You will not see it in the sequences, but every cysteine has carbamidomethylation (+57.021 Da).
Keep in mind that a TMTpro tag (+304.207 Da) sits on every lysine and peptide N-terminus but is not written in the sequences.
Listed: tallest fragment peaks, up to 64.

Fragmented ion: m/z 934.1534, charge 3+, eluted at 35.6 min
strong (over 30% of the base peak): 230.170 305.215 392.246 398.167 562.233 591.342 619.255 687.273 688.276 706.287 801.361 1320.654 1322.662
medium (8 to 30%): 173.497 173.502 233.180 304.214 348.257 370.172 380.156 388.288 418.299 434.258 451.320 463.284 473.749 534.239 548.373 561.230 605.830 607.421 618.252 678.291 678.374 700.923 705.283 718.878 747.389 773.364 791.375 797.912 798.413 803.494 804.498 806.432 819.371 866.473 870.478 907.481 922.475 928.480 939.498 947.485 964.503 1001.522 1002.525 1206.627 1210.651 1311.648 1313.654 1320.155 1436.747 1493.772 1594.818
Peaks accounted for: [(304.214, "y2++"), (305.215, "whole tag"), (392.246, "b1+"), (451.320, "y1+"), (463.284, "b2+"), (591.342, "b3+"), (605.830, "y8++"), (607.421, "y2+"), (678.374, "b4+"), (718.878, "y10++"), (747.389, "y11++"), (797.912, "y12++"), (798.413, "y12++ M+1"), (806.432, "b5+"), (907.481, "b6+"), (922.475, "y5-NH3+"), (928.480, "precursor-NH3+++"), (939.498, "y5+"), (947.485, "y15++"), (964.503, "b7+"), (1206.627, "b9+"), (1210.651, "y8+"), (1322.662, "y9-NH3+"), (1436.747, "y10+"), (1493.772, "y11+"), (1594.818, "y12+")]
Suggested sequence: SAQSQTGLETGPESALCGDRK
Estimated probability: 99%
Mods: only the fixed ones
Elemental formula: C103[13C]14H196N30[15N]4O42S
Error: +2.3 ppm
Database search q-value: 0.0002
Source protein: Consortin, connexin sorting protein (Cnst, A0A8I5ZKG8)
Protein's organism: Rattus norvegicus

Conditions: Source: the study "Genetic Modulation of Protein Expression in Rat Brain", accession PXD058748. The sample is from Rattus norvegicus. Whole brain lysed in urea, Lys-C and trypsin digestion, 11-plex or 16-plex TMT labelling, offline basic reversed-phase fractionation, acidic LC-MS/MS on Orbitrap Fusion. Sample details: material: whole brain. The digest was prepared with trypsin. The instrument was Orbitrap Fusion, and the fragmentation method was HCD.